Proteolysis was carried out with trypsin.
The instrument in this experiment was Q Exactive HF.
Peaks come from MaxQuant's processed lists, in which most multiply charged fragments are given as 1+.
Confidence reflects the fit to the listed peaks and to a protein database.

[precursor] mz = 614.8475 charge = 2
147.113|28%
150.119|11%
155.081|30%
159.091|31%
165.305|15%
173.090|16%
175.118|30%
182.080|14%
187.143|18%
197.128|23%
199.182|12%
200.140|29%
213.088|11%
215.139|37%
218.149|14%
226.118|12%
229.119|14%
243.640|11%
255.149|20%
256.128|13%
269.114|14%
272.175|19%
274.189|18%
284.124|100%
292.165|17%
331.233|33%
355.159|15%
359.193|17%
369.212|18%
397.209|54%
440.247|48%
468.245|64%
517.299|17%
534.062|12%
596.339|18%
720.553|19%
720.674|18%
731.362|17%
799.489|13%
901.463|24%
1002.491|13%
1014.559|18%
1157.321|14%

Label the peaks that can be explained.
ion	m/z
y1	175.118
y2	274.189
y6	731.362
y8	901.463
y9	1014.559
b2	215.139
b2-H2O	197.128
a2	187.143

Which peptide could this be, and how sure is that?
LTLGLVNEDVR (confidence 0.99)

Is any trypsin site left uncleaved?
No.

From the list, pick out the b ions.
b2.

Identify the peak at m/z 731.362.
m/z 731.362 is due to y6, that is, the last 6 residues (VNEDVR), charge 1+.